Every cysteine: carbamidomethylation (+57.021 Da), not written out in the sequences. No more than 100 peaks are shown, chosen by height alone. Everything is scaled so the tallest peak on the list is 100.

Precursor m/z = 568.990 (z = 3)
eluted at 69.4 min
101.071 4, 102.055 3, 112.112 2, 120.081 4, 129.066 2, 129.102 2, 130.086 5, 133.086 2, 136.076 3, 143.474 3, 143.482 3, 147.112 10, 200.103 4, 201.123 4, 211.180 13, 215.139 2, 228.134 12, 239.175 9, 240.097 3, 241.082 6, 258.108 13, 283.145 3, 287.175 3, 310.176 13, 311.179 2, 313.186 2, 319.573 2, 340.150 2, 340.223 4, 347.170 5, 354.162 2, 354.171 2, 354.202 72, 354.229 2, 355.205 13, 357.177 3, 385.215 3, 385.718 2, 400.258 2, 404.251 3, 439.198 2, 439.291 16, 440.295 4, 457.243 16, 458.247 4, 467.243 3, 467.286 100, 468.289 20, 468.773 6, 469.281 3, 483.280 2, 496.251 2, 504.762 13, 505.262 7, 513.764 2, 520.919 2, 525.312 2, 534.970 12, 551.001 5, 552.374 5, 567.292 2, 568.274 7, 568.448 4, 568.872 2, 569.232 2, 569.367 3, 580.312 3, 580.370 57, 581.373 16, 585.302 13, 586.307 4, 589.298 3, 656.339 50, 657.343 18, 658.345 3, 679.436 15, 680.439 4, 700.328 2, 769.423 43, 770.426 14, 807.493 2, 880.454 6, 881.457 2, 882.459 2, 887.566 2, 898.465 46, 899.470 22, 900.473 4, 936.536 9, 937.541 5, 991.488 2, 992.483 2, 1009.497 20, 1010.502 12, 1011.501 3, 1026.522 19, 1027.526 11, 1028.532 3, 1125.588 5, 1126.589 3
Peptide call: (+26)-VIDLIVQELAQFYK
Probability correct: 0.90
Other candidates: none in contention
Modifications: an acetaldehyde adduct on the N-terminus | Share of listed intensity explained: 87% | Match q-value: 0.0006 | Species: Caenorhabditis elegans | Residues the ladder does not order: V1-I2
Fragment annotation: b4 (467.286) | b3 (354.202) | b5 (580.370) | y5 (656.339) | y7 (898.465) | y6 (769.423) | y7+i (899.470) | y8-NH3 (1009.497) | b4+i (468.289) | y8 (1026.522) | y5+i (657.343) | b5+i (581.373) | a4 (439.291) | y3 (457.243) | b6 (679.436) | y6+i (770.426) | y4 (585.302) | y8-H2O(2+) (504.762) | int QE (258.108) | a2 (211.180) | y2 (310.176) | b3+i (355.205) | int VQ (228.134) | y8-NH3+i (1010.502) | y8+i (1027.526) | y1 (147.112) | b8 (936.536) | b2 (239.175) | y8-H2O(2+)+i (505.262) | y7-H2O (880.454) | b8+i (937.541) | int AQF (347.170) | a5 (552.374) | y9 (1125.588) | y1-NH3 (130.086) | imm(F) (120.081) | y3+i (458.247) | y7+2i (900.473) | imm(Q) (101.071) | b6+i (680.439) | a4+i (440.295) | y4+i (586.307) | int AQ (200.103) | int VQE (357.177) | y6(2+) (385.215) | imm(E) (102.055) | y5+2i (658.345) | y8-NH3+2i (1011.501) | imm(Y) (136.076) | y9+i (1126.589) | y8+2i (1028.532) | int QE-H2O (240.097) | y1-H2O (129.102) | y4-H2O (567.292) | y7-H2O+i (881.457) | b7 (807.493) | int LAQ (313.186) | y7-H2O+2i (882.459) | int QFY (439.198) | y8(2+) (513.764) | y6(2+)+i (385.718) | y2+i (311.179)

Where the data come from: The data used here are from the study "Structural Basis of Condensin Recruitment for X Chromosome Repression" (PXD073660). Taxon: Caenorhabditis elegans. Digestion protease: trypsin. The data come from Orbitrap Ascend.